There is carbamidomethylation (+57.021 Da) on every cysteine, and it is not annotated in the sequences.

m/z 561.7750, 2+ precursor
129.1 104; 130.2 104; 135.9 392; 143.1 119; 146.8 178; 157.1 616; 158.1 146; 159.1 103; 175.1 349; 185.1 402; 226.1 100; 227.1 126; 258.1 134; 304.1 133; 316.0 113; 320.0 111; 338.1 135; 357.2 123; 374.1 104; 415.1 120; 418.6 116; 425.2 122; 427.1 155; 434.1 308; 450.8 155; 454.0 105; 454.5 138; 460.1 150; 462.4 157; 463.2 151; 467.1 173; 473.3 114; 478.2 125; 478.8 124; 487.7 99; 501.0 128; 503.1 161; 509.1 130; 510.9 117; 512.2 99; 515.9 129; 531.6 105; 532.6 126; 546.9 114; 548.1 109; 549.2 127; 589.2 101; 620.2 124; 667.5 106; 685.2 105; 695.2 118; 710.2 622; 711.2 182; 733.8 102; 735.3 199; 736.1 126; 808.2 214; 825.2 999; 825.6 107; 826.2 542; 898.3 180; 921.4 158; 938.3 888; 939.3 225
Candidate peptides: {"ALLDNEYER": "almost certain"}
Precursor error: +0.1 ppm
Matched intensity: 40%
Bonds covered: 6 of 8
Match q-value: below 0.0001
Protein's organism: Trichodesmium erythraeum
Measured neutral mass: 1121.535 Da
Identified fragments: 825.2 -> y6, 938.3 -> y7, 710.2 -> y5, 157.1 -> a2, 185.1 -> b2, 135.9 -> imm(Y), 175.1 -> y1, 939.3 -> y7 13C, 711.2 -> y5 13C, 467.1 -> y3, 304.1 -> y2

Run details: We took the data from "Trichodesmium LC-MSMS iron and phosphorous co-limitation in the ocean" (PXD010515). The sample was obtained from Trichodesmium erythraeum IMS101. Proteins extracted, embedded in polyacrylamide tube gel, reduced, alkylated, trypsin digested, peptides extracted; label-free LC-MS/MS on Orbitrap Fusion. Recorded for this sample: strain: IMS101. Peptides were generated by digestion with trypsin. Note that the instrument was Orbitrap Fusion. Fragments were measured at unit resolution, so match them within 0.5 m/z.